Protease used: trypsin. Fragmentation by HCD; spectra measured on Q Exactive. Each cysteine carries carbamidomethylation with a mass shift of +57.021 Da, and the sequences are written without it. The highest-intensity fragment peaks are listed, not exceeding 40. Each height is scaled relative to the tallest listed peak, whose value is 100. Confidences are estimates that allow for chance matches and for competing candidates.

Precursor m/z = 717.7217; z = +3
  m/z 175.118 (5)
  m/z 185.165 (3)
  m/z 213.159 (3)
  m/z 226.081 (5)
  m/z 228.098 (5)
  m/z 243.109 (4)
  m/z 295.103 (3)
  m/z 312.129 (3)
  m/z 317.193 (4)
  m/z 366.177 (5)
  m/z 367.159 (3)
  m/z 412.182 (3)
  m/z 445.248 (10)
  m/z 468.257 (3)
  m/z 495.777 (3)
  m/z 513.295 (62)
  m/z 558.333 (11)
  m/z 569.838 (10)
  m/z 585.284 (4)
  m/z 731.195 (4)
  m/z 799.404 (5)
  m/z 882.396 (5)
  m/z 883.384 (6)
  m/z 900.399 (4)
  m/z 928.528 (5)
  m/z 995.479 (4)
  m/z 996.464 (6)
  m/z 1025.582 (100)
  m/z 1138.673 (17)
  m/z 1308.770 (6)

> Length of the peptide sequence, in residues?
19 residues in total.

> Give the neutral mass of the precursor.
By the relation M = (m/z − 1.00728) × 3, M is 2150.143 Da.

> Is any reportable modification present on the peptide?
Yes. Modification entry: a diglycine remnant of ubiquitin on K14.

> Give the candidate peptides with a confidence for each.
QNSVADEVGLLPQK(+114.04)IQAAR [firm, 99%]

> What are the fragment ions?
y1 175.118
b2-NH3 226.081
b2 243.109
b3-H2O 312.129
y3 317.193
b4-NH3 412.182
y4 445.248
int(PQK(+114.04)) 468.257
y8++ 513.295
y5 558.333
y9++ 569.838
b9-H2O 882.396
b9-NH3 883.384
b9 900.399
y7 928.528
b10-H2O 995.479
b10-NH3 996.464
y8 1025.582
y9 1138.673
y11 1308.770

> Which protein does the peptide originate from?
SUN domain-containing protein 2 (Sun2, Q8BJS4), residues 446 to 464.

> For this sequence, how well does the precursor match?
Calculated m/z 717.7221 implies an error of -0.5 ppm.

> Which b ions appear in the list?
b2 and b9.